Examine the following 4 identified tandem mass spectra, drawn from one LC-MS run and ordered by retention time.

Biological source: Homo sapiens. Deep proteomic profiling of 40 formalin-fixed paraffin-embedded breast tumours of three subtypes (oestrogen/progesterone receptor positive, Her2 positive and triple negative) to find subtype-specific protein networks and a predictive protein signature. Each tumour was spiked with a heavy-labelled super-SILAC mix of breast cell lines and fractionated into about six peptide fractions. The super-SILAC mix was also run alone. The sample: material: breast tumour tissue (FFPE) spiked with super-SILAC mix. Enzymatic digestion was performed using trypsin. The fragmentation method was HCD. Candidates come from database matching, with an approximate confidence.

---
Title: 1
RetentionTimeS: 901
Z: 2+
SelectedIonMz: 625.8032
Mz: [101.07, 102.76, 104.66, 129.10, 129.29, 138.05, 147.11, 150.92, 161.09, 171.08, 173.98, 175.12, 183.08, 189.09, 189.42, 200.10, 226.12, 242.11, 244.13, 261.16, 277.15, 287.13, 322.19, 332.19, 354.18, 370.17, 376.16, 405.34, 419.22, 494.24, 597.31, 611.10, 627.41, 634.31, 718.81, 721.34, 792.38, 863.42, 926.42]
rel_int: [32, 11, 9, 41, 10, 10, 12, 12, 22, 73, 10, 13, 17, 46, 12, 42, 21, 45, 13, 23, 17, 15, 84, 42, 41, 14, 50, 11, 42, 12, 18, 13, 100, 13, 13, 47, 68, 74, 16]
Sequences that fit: {"TSAQAASSQSANK": 0.99}
Precursor mass error: +1.6 ppm
Species: Homo sapiens
Observed mass: 1249.592 Da
Annotation:
m/z 101.07: Q immonium
m/z 129.10: y1-H2O
m/z 147.11: y1
m/z 161.09: a2
m/z 171.08: b2-H2O
m/z 189.09: b2
m/z 200.10: AQ internal
m/z 242.11: b3-H2O
m/z 244.13: y2-NH3
m/z 261.16: y2
m/z 287.13: SAQ internal
m/z 332.19: y3
m/z 370.17: b4-H2O
m/z 419.22: y4
m/z 634.31: y6
m/z 721.34: y7
m/z 792.38: y8
m/z 863.42: y9

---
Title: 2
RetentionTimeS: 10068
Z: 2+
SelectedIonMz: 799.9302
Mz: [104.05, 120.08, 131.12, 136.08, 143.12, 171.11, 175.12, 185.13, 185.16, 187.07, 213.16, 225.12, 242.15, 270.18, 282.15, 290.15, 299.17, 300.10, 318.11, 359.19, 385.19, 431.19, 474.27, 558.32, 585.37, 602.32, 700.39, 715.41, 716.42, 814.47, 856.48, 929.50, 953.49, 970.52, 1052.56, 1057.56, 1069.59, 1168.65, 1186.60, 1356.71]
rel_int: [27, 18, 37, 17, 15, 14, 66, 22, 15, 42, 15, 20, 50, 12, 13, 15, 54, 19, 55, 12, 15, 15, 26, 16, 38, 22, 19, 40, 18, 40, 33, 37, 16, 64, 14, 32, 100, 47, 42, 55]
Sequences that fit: {"LQGLEQDVLQAIDR selected as M+1": 0.90}
Species: Homo sapiens
Observed mass: 1597.846 Da (M+1 peak)
Annotation:
m/z 143.12: GL-CO internal
m/z 171.11: GL internal
m/z 175.12: y1
m/z 185.13: AI internal
m/z 185.16: VL-CO internal
m/z 213.16: VL internal
m/z 225.12: b2-NH3
m/z 242.15: b2
m/z 282.15: b3-NH3
m/z 290.15: y2
m/z 299.17: b3
m/z 474.27: y4
m/z 602.32: y5
m/z 715.41: y6
m/z 814.47: y7
m/z 929.50: y8
m/z 1057.56: y9
m/z 1186.60: y10
m/z 1356.71: y12

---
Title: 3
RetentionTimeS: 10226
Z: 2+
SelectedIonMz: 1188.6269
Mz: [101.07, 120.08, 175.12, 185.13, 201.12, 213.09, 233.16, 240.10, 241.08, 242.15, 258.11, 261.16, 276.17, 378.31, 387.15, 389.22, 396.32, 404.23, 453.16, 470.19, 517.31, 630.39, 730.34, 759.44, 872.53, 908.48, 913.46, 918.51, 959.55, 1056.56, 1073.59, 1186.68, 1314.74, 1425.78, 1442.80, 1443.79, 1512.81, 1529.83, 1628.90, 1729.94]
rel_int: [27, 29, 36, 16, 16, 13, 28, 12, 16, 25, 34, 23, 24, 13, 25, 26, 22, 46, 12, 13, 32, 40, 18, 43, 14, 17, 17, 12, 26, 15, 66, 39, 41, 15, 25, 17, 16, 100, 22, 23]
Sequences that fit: {"FLQEETVSQQINSIELLQTR": 0.99}
Precursor mass error: +2.5 ppm
Species: Homo sapiens
Observed mass: 2375.239 Da
Annotation:
m/z 101.07: Q immonium
m/z 120.08: F immonium
m/z 175.12: y1
m/z 201.12: TV internal
m/z 233.16: a2
m/z 240.10: QE-H2O internal
m/z 242.15: LQ internal
m/z 258.11: QE internal
m/z 261.16: b2
m/z 276.17: y2
m/z 387.15: QEE internal
m/z 389.22: b3
m/z 404.23: y3
m/z 517.31: y4
m/z 630.39: y5
m/z 730.34: b6-H2O
m/z 759.44: y6
m/z 872.53: y7
m/z 959.55: y8
m/z 1056.56: y9-NH3
m/z 1073.59: y9
m/z 1186.68: y10
m/z 1314.74: y11
m/z 1425.78: y12-NH3
m/z 1442.80: y12
m/z 1512.81: y13-NH3
m/z 1529.83: y13
m/z 1628.90: y14
m/z 1729.94: y15

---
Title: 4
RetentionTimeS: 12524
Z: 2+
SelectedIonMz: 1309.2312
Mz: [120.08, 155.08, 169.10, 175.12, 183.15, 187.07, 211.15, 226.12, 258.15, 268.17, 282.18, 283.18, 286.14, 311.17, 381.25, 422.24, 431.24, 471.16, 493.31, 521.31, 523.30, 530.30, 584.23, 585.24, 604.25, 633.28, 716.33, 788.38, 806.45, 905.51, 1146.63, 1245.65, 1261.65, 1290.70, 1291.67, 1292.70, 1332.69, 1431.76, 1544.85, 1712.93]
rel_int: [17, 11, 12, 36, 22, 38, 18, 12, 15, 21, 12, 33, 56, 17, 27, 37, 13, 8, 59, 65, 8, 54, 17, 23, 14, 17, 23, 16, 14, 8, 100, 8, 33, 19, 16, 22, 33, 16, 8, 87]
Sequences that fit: {"GEVVPLGPGVPALVAN[Deamidated]GFLALDVAANR": 0.90}
Precursor mass error: +7.8 ppm
Species: Homo sapiens
Observed mass: 2616.448 Da
Annotation:
m/z 120.08: F immonium
m/z 155.08: GP internal
m/z 169.10: PA internal
m/z 175.12: y1
m/z 183.15: PL-CO internal
m/z 187.07: b2
m/z 211.15: PL internal
m/z 258.15: a3
m/z 268.17: PLG internal
m/z 282.18: PAL internal
m/z 286.14: b3
m/z 311.17: GPGV internal
m/z 381.25: VPAL internal
m/z 422.24: PLGPG internal
m/z 431.24: y4
m/z 521.31: PLGPGV internal
m/z 530.30: y5
m/z 905.51: b10
m/z 1146.63: y11
m/z 1261.65: y12
m/z 1332.69: y13
m/z 1431.76: y14
m/z 1544.85: y15
m/z 1712.93: y17